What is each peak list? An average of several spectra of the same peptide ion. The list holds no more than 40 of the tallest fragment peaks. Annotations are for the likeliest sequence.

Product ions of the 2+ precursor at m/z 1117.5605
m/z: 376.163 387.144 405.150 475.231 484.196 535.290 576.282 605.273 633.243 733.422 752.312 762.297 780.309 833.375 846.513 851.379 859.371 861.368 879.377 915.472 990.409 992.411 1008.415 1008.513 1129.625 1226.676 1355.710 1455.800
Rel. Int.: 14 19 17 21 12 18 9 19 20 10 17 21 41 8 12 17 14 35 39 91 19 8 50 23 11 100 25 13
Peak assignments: y5 = 535.290, y7 = 733.422, y8 = 846.513, y11 = 1129.625, y12 = 1226.676, y13 = 1355.710, y17^2 = 915.472, y18^2 = 1008.513, b3 = 405.150, b5 = 633.243, b6 = 780.309, b7 = 879.377, b8 = 1008.415, b3-H2O = 387.144, b4-H2O = 484.196, b6-H2O = 762.297, b7-H2O = 861.368, b8-H2O = 990.409, a6 = 752.312, a7 = 851.379, int. PMF = 376.163, int. PMFV = 475.231
Putative IDs: {"MSWPMFVEPPGELVVGPHPK": "99%"}
Bond coverage: 10 of 19

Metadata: Sample source (organism): Zea mays. Tandem mass spectra were obtained by CID.